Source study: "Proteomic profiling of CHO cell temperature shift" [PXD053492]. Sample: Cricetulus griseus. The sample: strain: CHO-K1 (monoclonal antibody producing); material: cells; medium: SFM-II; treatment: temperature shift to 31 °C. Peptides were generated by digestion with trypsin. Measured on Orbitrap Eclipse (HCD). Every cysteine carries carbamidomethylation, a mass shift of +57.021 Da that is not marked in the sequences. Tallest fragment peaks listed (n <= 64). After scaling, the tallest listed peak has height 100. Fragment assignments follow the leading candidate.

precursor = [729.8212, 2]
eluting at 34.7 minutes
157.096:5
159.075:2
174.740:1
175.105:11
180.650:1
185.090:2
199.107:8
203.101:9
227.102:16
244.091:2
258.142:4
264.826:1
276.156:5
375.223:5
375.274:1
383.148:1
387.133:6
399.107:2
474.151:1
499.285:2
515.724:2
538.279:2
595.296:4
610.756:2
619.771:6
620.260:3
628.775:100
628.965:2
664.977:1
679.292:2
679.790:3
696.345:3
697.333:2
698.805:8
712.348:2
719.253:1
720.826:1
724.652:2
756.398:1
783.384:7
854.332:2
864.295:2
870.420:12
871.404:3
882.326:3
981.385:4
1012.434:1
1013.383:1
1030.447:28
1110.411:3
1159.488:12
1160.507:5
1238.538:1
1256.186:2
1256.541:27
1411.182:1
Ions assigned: 276.16: y(2) +EK | 375.22: y(3) +V | 538.28: y(4) +Y | 696.35: y(6) +TG | 783.38: y(7) +S | 870.42: y(8) +S | 1030.45: y(9) +C | 515.72: y(9)^2 | 1159.49: y(10) +E | 1256.54: y(11) +P | 628.78: y(11)^2 | 679.29: y(12)^2 +T | 203.10: b(2) +TT | 258.14: y(2)-H2O | 1012.43: y(9)-H2O | 1238.54: y(11)-H2O | 619.77: y(11)-H2O^2 | 620.26: y(11)-NH3^2 | 185.09: b(2)-H2O | 175.11: a(2) | 720.83: prec-H2O^2 | 159.08: internal TG | 199.11: internal TP | 227.10: internal PE | 387.13: internal PEC | 679.79: y(12)^2 isotope
Leading candidate: TTPECSSTGYVEK - 99%
Mods: only the fixed ones; Chemical formula: C60H95N15O25S; Theoretical neutral mass: 1457.6344 Da; Bonds covered: 10 of 12; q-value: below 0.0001; Observed mass: 1457.628 Da